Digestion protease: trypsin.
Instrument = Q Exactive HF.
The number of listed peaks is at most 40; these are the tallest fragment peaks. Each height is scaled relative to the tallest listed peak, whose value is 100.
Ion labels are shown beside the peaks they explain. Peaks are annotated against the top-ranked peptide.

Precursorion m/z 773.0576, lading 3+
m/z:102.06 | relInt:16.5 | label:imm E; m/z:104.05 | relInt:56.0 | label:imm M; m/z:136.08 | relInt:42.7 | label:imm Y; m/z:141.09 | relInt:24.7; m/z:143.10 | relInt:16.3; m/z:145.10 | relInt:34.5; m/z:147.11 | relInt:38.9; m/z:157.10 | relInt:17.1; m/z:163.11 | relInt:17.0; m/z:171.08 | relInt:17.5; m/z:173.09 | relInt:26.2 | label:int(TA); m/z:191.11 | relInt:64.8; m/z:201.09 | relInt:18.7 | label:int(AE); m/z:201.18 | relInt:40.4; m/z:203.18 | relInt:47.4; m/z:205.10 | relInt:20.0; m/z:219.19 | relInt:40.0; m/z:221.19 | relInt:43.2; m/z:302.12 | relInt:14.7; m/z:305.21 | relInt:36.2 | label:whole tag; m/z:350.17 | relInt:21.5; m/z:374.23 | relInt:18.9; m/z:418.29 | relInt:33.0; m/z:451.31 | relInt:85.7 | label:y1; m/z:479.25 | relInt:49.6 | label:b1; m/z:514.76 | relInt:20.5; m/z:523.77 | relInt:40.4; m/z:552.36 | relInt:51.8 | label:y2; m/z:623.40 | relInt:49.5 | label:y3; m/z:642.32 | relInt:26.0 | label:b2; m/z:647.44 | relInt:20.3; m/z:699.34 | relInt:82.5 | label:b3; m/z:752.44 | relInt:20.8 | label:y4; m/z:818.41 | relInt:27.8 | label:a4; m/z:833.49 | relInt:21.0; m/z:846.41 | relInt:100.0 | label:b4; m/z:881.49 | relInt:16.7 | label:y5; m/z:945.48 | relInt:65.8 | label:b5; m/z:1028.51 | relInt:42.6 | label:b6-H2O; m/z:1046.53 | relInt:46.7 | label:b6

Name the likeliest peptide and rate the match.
{"[iTRAQ8plex]-C[Propionamide]YGFVTMSTAEEATK[iTRAQ8plex]": "high, 90%"}

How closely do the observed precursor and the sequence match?
The m/z calculates to 773.0603, so the error is -3.5 ppm.

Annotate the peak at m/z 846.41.
The ion b4 accounts for m/z 846.41: the first 4 residues (CYGF), charge 1+.